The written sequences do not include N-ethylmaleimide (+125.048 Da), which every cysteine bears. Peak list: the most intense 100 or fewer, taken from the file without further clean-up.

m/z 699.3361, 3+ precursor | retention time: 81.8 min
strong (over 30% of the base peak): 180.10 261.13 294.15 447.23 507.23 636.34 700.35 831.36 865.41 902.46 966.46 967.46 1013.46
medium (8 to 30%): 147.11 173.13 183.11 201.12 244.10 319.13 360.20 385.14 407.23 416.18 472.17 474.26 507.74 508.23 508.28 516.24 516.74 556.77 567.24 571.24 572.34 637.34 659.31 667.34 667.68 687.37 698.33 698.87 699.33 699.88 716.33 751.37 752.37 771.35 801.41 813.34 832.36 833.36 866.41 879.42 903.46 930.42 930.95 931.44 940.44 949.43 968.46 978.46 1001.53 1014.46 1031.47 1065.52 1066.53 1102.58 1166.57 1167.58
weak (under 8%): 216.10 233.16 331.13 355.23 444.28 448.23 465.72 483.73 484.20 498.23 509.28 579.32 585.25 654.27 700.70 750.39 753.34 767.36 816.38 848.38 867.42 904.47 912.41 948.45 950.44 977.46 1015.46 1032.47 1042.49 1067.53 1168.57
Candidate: IM[+15.9949]VSPDGDVTVTNDGATIM[+15.9949]K, 99%
Mods: oxidation on M2 and oxidation on M19
Elemental formula: C86H146N22O34S2
Calculated mass: 2094.9813 Da
Mass error: +2.5 ppm
Bonds covered: 17 of 19
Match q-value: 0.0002
Observed mass: 2094.986 Da
Residues whose order the peaks leave open: I1-M2, P5-D6
Marked peaks: 147.11 [y1], 173.13 [VT-CO internal], 183.11 [VT-H2O internal], 201.12 [VT internal], 216.10 [TN internal], 261.13 [b2], 294.15 [y2], 331.13 [TND internal], 360.20 [b3], 385.14 [PDGD internal], 407.23 [y3], 444.28 [y4-CH4SO], 447.23 [b4], 448.23 [b4 13C], 483.73 [y9^2], 484.20 [PDGDV internal], 508.28 [y4], 509.28 [y4 13C], 572.34 [y6-CH4SO], 579.32 [y5], 585.25 [PDGDVT internal], 636.34 [y6], 637.34 [y6 13C], 659.31 [b6], 687.37 [y7-CH4SO], 699.33 [prec^3], 716.33 [b7], 751.37 [y7], 752.37 [y7 13C], 767.36 [b8-CH4SO], 801.41 [y8-CH4SO], 813.34 [b8-H2O], 816.38 [y16-H2O^2], 831.36 [b8], 832.36 [b8 13C], 833.36 [b8 13C2], 848.38 [y8-NH3], 865.41 [y8], 866.41 [y8 13C], 867.42 [y8 13C2], 902.46 [y9-CH4SO], 903.46 [y9-CH4SO 13C], 904.47 [y9-CH4SO 13C2], 912.41 [b9-H2O], 930.42 [b9], 931.44 [b9 13C], 948.45 [y9-H2O], 949.43 [y9-NH3], 950.44 [y9-NH3 13C], 966.46 [y9], 967.46 [y9 13C], 968.46 [y9 13C2], 1001.53 [y10-CH4SO], 1013.46 [b10-H2O], 1014.46 [b10-H2O 13C], 1015.46 [b10-H2O 13C2], 1031.47 [b10], 1032.47 [b10 13C], 1065.52 [y10], 1066.53 [y10 13C], 1067.53 [y10 13C2], 1102.58 [y11-CH4SO], 1166.57 [y11], 1167.58 [y11 13C], 1168.57 [y11 13C2]

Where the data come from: Organism of origin: Drosophila melanogaster. Sample details: strain: S2R+; material: cells; silac mix: Hakai knockdown (heavy) vs lacZ control knockdown (light), forward. Digestion: trypsin. Instrument: Q Exactive Plus; fragmentation: HCD.